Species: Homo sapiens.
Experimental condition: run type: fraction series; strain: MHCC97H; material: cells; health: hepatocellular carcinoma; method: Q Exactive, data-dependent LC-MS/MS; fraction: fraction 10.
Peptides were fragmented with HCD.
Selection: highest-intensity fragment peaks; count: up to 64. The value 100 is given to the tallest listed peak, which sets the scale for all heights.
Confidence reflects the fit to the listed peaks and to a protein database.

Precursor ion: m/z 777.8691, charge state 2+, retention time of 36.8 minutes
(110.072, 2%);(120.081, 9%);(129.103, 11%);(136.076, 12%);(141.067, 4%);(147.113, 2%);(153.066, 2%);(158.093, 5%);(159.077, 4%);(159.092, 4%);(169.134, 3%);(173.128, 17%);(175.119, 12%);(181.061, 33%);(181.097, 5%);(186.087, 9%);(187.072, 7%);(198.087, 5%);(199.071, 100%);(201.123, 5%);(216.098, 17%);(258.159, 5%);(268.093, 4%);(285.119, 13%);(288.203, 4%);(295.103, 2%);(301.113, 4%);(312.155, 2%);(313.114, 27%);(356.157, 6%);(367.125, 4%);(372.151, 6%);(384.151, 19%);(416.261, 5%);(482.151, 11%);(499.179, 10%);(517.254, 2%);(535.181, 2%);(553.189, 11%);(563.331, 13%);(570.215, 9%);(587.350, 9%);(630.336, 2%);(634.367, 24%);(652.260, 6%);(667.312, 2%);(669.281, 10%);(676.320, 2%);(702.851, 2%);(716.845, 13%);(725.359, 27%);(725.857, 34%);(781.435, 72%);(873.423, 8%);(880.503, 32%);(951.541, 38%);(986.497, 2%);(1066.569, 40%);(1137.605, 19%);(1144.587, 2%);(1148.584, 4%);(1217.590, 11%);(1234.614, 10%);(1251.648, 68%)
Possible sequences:
* [+43.0058]-EMNADAVFAFQLR, probability 99%
Chemical formula: C68H103N19O21S
Theoretical neutral mass: 1553.7297 Da
Intensity explained: 44%
Species: Homo sapiens
Order not fixed by the main ion series: E1-M2
Fragment matches: {"y1": 175.119, "y2": 288.203, "y3": 416.261, "y4": 563.331, "y5": 634.367, "y6": 781.435, "y7": 880.503, "y8": 951.541, "y9": 1066.569, "y10": 1137.605, "y11": 1251.648, "y1-NH3": 158.093, "y11-NH3": 1234.614, "internal-AD-CO": 159.077, "internal-NA": 186.087, "internal-AD": 187.072, "internal-NAD": 301.113, "internal-NADA": 372.151, "immonium F": 120.081}